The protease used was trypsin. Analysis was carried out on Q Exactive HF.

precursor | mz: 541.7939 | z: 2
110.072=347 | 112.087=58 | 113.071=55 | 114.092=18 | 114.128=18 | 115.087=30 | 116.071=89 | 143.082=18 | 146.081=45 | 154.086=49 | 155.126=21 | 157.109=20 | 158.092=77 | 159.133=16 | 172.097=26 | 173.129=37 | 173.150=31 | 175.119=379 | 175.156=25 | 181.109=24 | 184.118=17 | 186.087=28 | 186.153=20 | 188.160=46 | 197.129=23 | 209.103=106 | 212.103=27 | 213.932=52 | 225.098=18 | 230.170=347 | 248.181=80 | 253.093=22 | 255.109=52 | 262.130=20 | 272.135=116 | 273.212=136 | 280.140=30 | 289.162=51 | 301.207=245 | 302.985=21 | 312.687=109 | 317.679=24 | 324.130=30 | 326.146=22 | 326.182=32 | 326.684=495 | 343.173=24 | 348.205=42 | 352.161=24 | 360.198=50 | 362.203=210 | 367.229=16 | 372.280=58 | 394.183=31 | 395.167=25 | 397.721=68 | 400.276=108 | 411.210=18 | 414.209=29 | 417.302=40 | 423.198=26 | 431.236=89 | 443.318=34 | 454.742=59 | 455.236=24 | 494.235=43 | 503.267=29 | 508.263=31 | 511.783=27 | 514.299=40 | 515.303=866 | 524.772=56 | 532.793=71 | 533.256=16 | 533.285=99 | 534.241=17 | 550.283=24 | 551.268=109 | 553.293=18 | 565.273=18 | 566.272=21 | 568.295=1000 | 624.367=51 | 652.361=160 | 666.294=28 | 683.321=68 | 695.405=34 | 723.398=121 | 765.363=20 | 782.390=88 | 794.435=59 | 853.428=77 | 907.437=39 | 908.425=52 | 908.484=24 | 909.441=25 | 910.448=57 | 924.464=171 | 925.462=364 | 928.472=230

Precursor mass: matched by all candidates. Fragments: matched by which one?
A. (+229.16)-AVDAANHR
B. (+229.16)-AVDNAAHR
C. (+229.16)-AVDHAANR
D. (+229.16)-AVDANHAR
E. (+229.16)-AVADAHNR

Best fit: C

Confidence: almost certain
What each peak is:
175.119  y1
289.162  y2
360.198  y3
431.236  y4
568.295  y5
683.321  y6
782.390  y7
301.207  b1
400.276  b2
515.303  b3
652.361  b4
326.684  b4^2
723.398  b5
362.203  b5^2
794.435  b6
397.721  b6^2
908.484  b7
454.742  b7^2
157.109  y1-H2O
158.092  y1-NH3
272.135  y2-NH3
343.173  y3-NH3
414.209  y4-NH3
551.268  y5-NH3
666.294  y6-NH3
765.363  y7-NH3
317.679  b4-H2O^2
273.212  a1
372.280  a2
624.367  a4
695.405  a5
532.793  p-H2O^2
533.285  p-NH3^2
115.087  int AA-CO
143.082  int AA
181.109  int HA-CO
186.087  int AN
209.103  int HA
225.098  int DH-CO
253.093  int DH
280.140  int HAA
324.130  int DHA
352.161  int VDH
394.183  int HAAN
395.167  int DHAA
423.198  int VDHA
110.072  imm H
112.087  imm R-NH3
230.170  cleaved tag